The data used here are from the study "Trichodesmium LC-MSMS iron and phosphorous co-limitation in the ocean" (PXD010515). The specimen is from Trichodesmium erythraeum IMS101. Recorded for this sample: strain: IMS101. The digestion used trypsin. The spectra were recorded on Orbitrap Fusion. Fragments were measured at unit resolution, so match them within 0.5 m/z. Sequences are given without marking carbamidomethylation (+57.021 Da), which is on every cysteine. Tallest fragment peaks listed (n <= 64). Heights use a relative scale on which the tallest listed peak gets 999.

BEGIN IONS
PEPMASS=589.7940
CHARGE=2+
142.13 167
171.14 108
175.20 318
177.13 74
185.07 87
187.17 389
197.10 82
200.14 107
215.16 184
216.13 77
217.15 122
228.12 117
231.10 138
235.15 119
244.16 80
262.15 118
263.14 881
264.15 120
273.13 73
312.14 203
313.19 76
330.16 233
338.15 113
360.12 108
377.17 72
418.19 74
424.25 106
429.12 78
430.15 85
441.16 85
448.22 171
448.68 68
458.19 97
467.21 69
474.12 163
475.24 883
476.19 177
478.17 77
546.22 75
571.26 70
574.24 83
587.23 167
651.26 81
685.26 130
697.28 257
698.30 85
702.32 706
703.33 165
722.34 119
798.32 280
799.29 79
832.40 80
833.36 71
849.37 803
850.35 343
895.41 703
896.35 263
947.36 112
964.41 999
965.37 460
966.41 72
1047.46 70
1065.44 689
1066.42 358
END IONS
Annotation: 175.20 = y1, 187.17 = a2, 197.10 = b2-H2O, 215.16 = b2, 273.13 = y2-NH3, 312.14 = b3-H2O, 330.16 = b3, 418.19 = y3, 458.19 = y4-NH3, 475.24 = y4, 476.19 = y4 isotope, 571.26 = y5-NH3, 574.24 = b5-NH3, 685.26 = y6-NH3, 702.32 = y6, 703.33 = y6 isotope, 832.40 = y7-NH3, 849.37 = y7, 850.35 = y7 isotope, 947.36 = y8-NH3, 964.41 = y8, 965.37 = y8 isotope, 1047.46 = y9-H2O, 1065.44 = y9, 1066.42 = y9 isotope
Best candidate: ITDFNIGQDR (confidence 0.99)
Matched intensity: 57%
Bonds covered: 7 of 9
Neutral mass: 1177.573 Da
Order taken from the database: N5-I6, Q8-D9